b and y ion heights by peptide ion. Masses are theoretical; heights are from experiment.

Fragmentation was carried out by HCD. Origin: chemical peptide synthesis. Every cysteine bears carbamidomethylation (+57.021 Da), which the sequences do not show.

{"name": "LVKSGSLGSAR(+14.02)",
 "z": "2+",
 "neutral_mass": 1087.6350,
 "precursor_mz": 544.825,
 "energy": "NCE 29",
 "mzs": [189.135,213.160,341.255,404.225,428.287,438.749,488.283,517.309,604.341,661.363,748.395,876.490],
 "intensities": [30,70,30,60,60,1000,160,40,50,210,630,290],
 "ion": ["y1","b2","b3","y4","b4","y9^2","y10^2","y5","y6","y7","y8","y9"]}

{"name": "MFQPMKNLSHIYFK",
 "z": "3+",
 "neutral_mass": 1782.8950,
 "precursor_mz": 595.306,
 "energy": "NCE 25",
 "mzs": [147.113,279.116,294.181,354.197,407.175,457.245,570.329,575.324,607.794,640.845,664.336,689.371,707.388,753.400,794.420,819.402,826.935,1021.547],
 "intensities": [60,180,40,40,160,60,40,40,40,40,40,1000,60,140,80,40,200,20],
 "ion": ["y1","b2","y2","y5^2","b3","y3","y4","y9^2","b10^2","y10^2","b11^2","y11^2","y5","y12^2","y6","b13^2","y13^2","y8"]}

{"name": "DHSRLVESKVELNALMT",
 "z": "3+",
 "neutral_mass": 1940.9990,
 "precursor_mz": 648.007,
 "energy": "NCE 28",
 "mzs": [120.066,251.106,253.093,354.693,364.190,526.778,576.312,609.310,640.833,662.354,667.355,697.375,708.379,723.897,754.397,789.915,791.397,837.421,845.464,846.457,911.978,924.453,1052.548,1151.617,1280.659],
 "intensities": [414,569,190,17,17,103,69,69,103,52,34,138,172,17,103,914,34,276,103,1000,207,69,52,34,17],
 "ion": ["y1","y2","b2","b6^2","y3","b9^2","b10^2","b5","b11^2","y6","y12^2","b12^2","b6","y13^2","b13^2","b14^2","y7","b7","y15^2","b15^2","b16^2","b8","b9","b10","b11"]}

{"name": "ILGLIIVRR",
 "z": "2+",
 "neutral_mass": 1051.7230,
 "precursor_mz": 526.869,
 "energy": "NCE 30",
 "mzs": [175.119,227.175,284.197,328.732,397.281,413.785,430.288,470.327,510.365,543.373,656.457,826.562,878.619,939.646],
 "intensities": [1000,350,600,50,310,540,140,630,150,350,460,600,540,70],
 "ion": ["y1","b2","b3","y5^2","b4","y7^2","y3","y8^2","b5","y4","y5","y7","b8","y8"]}

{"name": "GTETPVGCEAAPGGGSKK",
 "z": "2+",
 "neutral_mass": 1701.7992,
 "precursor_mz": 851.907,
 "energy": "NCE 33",
 "mzs": [147.113,159.076,275.208,288.119,362.240,389.167,419.261,476.283,486.219,531.256,533.304,559.767,585.288,609.301,630.357,657.827,701.394,708.351,772.431,772.872,901.474,1061.504,1073.457,1118.526,1217.594,1314.647,1415.695],
 "intensities": [30,100,30,60,20,110,30,40,20,10,60,60,20,50,1000,480,210,140,180,10,120,130,20,530,110,550,30],
 "ion": ["y1","b2","y2","b3","y3","b4","y4","y5","b5","y11^2","y6","y12^2","b6","y13^2","y7","y14^2","y8","y15^2","y9","y16^2","y10","y11","b11","y12","y13","y14","y15"]}

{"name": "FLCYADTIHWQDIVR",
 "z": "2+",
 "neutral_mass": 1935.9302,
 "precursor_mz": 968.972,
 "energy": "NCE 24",
 "mzs": [175.119,387.271,421.190,502.298,630.357,770.318,816.436,838.896,895.438,953.495,984.450,1066.579,1121.508,1167.627,1282.654,1353.691,1516.754,1550.673,1762.826],
 "intensities": [220,270,420,190,300,150,710,840,100,1000,120,210,330,260,450,410,210,160,110],
 "ion": ["y1","y3","b3","y4","y5","b6","y6","y13^2","y14^2","y7","b8","y8","b9","y9","y10","y11","y12","b12","b14"]}

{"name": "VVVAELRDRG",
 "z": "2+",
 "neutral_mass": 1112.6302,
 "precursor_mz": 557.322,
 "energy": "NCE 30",
 "mzs": [199.144,232.140,298.213,308.680,347.167,408.720,458.254,498.292,507.788,519.806,616.353,816.432,882.504,915.501],
 "intensities": [1000,880,240,610,170,90,430,110,180,470,160,120,740,190],
 "ion": ["b2","y2","b3","y5^2","y3","y7^2","y8^2","b5","y9^2","b9^2","y5","y7","b8","y8"]}

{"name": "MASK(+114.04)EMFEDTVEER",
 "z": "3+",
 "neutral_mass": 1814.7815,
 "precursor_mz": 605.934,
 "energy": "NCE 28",
 "mzs": [175.119,203.085,304.162,433.204,532.273,633.320,661.297,748.347,763.843,792.338,807.359,842.878,877.390,939.406,1024.458,1155.499,1284.524],
 "intensities": [130,270,250,550,460,430,140,1000,150,220,270,230,830,140,400,210,200],
 "ion": ["y1","b2","y2","y3","y4","y5","b5","y6","y11^2","b6","y12^2","y13^2","y7","b7","y8","y9","b10"]}

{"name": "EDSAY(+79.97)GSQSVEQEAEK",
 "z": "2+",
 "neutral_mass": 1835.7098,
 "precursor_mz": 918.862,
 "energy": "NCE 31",
 "mzs": [147.113,245.077,276.155,332.109,347.193,403.146,476.235,604.294,646.176,703.197,717.793,733.336,790.229,796.827,832.405,919.437,1047.495,1134.527,1191.549,1434.578,1505.616],
 "intensities": [100,90,100,150,250,70,200,240,90,20,20,580,20,40,270,620,220,260,1000,290,50],
 "ion": ["y1","b2","y2","b3","y3","b4","y4","y5","b5","b6","y12^2","y6","b7","y14^2","y7","y8","y9","y10","y11","y12","y13"]}

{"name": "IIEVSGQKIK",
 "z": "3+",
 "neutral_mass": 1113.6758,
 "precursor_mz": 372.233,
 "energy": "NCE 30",
 "mzs": [147.113,227.175,260.197,287.190,330.706,356.218,380.240,388.292,444.761,501.303,516.350,573.372,660.404,759.472,888.515],
 "intensities": [310,160,140,60,310,40,170,190,110,90,60,300,1000,470,190],
 "ion": ["y1","b2","y2","y5^2","y6^2","b3","y7^2","y3","y8^2","y9^2","y4","y5","y6","y7","y8"]}

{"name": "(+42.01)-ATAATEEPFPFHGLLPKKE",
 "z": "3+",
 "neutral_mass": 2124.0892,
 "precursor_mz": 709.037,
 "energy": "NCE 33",
 "mzs": [215.103,276.155,286.140,357.177,404.250,458.225,461.279,501.303,534.814,583.340,614.387,656.874,705.401,769.922,784.493,834.443,884.967,920.486,921.552,956.004,1068.620,1165.673,1312.741,1409.794],
 "intensities": [490,570,1000,400,80,90,100,700,30,410,120,70,510,70,180,70,190,140,190,50,50,370,30,190],
 "ion": ["b2","y2","b3","b4","y3","b5","y8^2","y4","y9^2","y10^2","y5","y11^2","y12^2","y13^2","y7","y14^2","y15^2","y16^2","y8","y17^2","y9","y10","y11","y12"]}

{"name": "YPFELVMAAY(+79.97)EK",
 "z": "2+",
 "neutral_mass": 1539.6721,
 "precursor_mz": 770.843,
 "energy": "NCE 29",
 "mzs": [147.113,261.123,276.155,408.192,519.185,537.234,590.222,650.318,661.259,689.312,749.387,792.300,880.427,891.368,1004.452,1133.495,1280.563,1394.574],
 "intensities": [150,250,60,60,250,250,310,170,450,860,250,1000,40,720,570,340,820,50],
 "ion": ["y1","b2","y2","b3","y3","b4","y4","b5","y5","y11^2","b6","y6","b7","y7","y8","y9","y10","b11"]}